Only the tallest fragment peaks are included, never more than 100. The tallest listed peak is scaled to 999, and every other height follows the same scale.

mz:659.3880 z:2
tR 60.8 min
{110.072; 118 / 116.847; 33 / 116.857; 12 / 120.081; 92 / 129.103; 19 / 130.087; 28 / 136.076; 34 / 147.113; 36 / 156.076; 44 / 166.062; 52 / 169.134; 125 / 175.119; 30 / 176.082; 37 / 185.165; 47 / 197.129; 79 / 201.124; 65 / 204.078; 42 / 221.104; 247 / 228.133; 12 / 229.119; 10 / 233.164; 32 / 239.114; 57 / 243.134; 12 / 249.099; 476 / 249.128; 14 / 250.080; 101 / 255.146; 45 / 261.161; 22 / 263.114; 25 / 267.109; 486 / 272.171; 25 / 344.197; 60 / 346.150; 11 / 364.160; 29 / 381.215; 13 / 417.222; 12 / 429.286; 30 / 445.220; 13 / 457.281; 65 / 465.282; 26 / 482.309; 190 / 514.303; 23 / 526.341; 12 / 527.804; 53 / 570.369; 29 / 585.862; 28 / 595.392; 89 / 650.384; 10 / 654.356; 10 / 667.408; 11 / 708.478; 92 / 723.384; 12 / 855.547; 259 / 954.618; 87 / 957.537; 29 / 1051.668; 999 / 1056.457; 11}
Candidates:
#1 EHPVFLLPLPR | 99%
Modified residues: none | Monoisotopic mass: 1316.7605 Da | Mass error: +0.7 ppm
Peak annotations: Imm-H = 110.07 | Imm-F = 120.08 | internal-PV-28 = 169.13 | y1 = 175.12 | internal-PV = 197.13 | internal-FL-28 = 233.16 | a2 = 239.11 | b2-18 = 249.10 | y2-17 = 255.15 | internal-FL = 261.16 | b2 = 267.11 | y2 = 272.17 | internal-PVF = 344.20 | b3-18 = 346.15 | b3 = 364.16 | b4-18 = 445.22 | internal-PVFL = 457.28 | y4-17 = 465.28 | y4 = 482.31 | y9^2 = 526.34 | internal-PVFLL = 570.37 | y5 = 595.39 | parent-18^2 = 650.38 | y6 = 708.48 | b6 = 723.38 | y7 = 855.55 | y8 = 954.62 | y9 = 1051.67

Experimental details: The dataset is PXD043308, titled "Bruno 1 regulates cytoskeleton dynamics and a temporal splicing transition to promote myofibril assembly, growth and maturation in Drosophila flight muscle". Sample species: Drosophila melanogaster. The protease here was trypsin. The instrument was Q Exactive HF, and the fragmentation method was HCD.